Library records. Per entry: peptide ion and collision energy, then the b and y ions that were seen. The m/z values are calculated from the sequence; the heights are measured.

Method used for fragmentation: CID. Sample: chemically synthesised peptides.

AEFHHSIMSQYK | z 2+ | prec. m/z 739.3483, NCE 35
310.176 11 y2
348.155 3 b3
355.156 2 b6++
385.199 1 y6++
438.235 2 y3
477.219 6 b8++
485.214 26 b4
497.245 9 y8++
520.735 6 b9++
525.267 23 y4
565.774 34 y9++
584.764 19 b10++
622.273 41 b5
639.308 72 y10++
656.307 23 y5
666.296 25 b11++
709.305 39 b6
769.391 14 y6
822.389 10 b7
856.423 69 y7
953.430 19 b8
993.482 100 y8
1040.462 2 b9
1130.541 12 y9
1168.520 12 b10
1277.609 4 y10
1331.584 11 b11

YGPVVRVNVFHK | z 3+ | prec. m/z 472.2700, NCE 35
147.113 1 y1
216.124 1 y3++
221.092 13 b2
265.658 1 y4++
284.172 1 y2
318.145 1 b3
322.679 1 y5++
336.695 1 b6++
372.214 1 y6++
417.213 2 b4
431.240 1 y3
450.264 5 y7++
492.785 1 b9++
499.798 17 y8++
516.282 1 b5
530.309 2 y4
549.333 11 y9++
566.319 1 b10++
597.859 100 y10++
626.370 64 y11++
634.849 5 b11++
644.352 7 y5
672.383 1 b6
743.420 1 y6
771.451 1 b7
885.494 1 b8
899.521 1 y7
984.562 1 b9
998.589 1 y8
1131.631 1 b10

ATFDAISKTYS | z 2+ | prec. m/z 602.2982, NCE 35
173.092 1 b2
269.113 9 y2
293.148 1 y5++
320.160 1 b3
370.161 3 y3
385.208 2 y7++
435.187 9 b4
468.245 3 b9++
498.256 12 y4
506.225 8 b5
516.256 12 y9++
549.777 100 b10++
585.288 55 y5
619.309 11 b6
698.372 17 y6
706.341 6 b7
769.409 13 y7
834.436 10 b8
884.436 17 y8
935.483 30 b9
1031.504 6 y9
1098.547 7 b10
1132.552 1 y10

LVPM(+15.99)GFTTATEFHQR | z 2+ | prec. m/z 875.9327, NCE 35
303.178 1 y2
440.236 1 y3
444.720 1 y7++
457.248 1 b4
495.244 1 y8++
514.269 1 b5
545.767 1 y9++
587.305 2 y4
619.302 1 y10++
647.812 1 y11++
661.338 1 b6
716.347 1 y5
721.330 1 y12++
724.848 1 b13++
762.385 1 b7
769.856 100 y13++
817.395 2 y6
819.391 1 y14++
863.433 1 b8
888.432 1 y7
934.470 1 b9
989.480 2 y8
1035.518 1 b10
1090.528 3 y9
1164.561 1 b11
1237.596 1 y10
1294.617 2 y11
1311.629 1 b12
1441.653 1 y12
1448.688 1 b13
1538.706 1 y13
1576.746 1 b14

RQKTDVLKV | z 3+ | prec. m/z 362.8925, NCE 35
118.086 12 y1
143.087 1 b2++
180.136 1 y3++
207.135 2 b3++
229.670 1 y4++
246.181 13 y2
257.658 17 b4++
285.167 11 b2
287.184 1 y5++
315.172 60 b5++
337.708 12 y6++
359.265 1 y3
364.706 1 b6++
401.755 1 y7++
413.262 75 b3
421.248 13 b7++
458.334 38 y4
465.785 1 y8++
485.296 100 b8++
514.310 7 b4
573.361 24 y5
629.337 8 b5
674.408 4 y6
728.405 3 b6
802.503 1 y7
841.489 12 b7

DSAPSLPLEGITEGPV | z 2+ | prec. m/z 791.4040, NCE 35
272.160 4 y3
274.103 1 b3
371.156 1 b4
401.203 2 y4
458.188 2 b5
502.251 11 y5
571.272 42 b6
615.335 1 y6
668.325 1 b7
672.356 9 y7
781.409 5 b8
801.399 2 y8
910.452 10 b9
914.483 1 y9
967.473 1 b10
1011.536 100 y10
1080.557 14 b11
1124.620 4 y11
1181.605 4 b12
1211.652 1 y12
1308.705 9 y13
1310.647 12 b13
1367.669 3 b14
1464.722 1 b15

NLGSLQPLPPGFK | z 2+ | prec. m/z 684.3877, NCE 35
228.134 4 b2
285.156 2 b3
294.181 1 y2
351.203 1 y3
372.188 4 b4
378.226 1 y7++
442.255 1 y8++
448.255 5 y4
485.272 7 b5
498.797 1 y9++
542.313 1 y10++
545.308 73 y5
570.824 7 y11++
613.330 32 b6
627.366 6 y12++
658.392 3 y6
710.383 1 b7
755.445 100 y7
823.467 31 b8
883.504 28 y8
920.520 3 b9
996.588 12 y9
1017.573 1 b10
1074.594 1 b11
1083.620 5 y10
1140.641 23 y11
1221.663 3 b12

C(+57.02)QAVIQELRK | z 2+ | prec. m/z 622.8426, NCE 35
289.096 28 b2
303.214 8 y2
337.203 1 y5++
360.134 62 b3
393.745 2 y6++
416.298 19 y3
443.279 3 y7++
459.202 29 b4
478.798 9 y8++
542.827 8 y9++
545.341 25 y4
549.790 23 b9++
572.286 9 b5
673.399 55 y5
700.345 3 b6
786.483 100 y6
829.387 7 b7
885.552 45 y7
942.471 3 b8
956.589 71 y8
1084.647 1 y9
1098.572 8 b9

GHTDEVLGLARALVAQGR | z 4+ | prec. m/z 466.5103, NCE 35
175.119 2 y1
180.603 1 y3++
195.088 1 b2
206.085 1 b4++
216.122 6 y4++
232.140 4 y2
265.656 6 y5++
296.135 1 b3
314.526 1 y9+++
320.140 11 b6++
322.198 2 y6++
352.221 5 y10+++
360.199 16 y3
371.228 19 y11+++
376.682 53 b7++
383.872 4 b11+++
405.193 11 b8++
408.923 58 y12+++
411.162 4 b4
431.236 24 y4
435.767 15 y8++
441.945 6 y13+++
445.246 32 b13+++
461.735 1 b9++
471.286 5 y9++
478.268 13 b14+++
484.960 2 y14+++
497.254 2 b10++
523.302 1 y15+++
527.828 23 y10++
530.305 20 y5
540.205 10 b5
544.634 1 b16+++
556.338 100 y11++
556.985 91 y16+++
575.304 2 b11++
602.671 1 y17+++
610.823 20 b12++
612.880 36 y12++
639.273 44 b6
643.389 9 y6
662.415 1 y13++
667.365 28 b13++
714.426 2 y7
716.899 15 b14++
726.936 1 y14++
752.357 6 b7
752.418 6 b15++
784.449 1 y15++
809.379 5 b8
816.447 1 b16++
870.527 1 y8
903.503 1 y17++
922.463 1 b9
941.564 1 y9
993.500 1 b10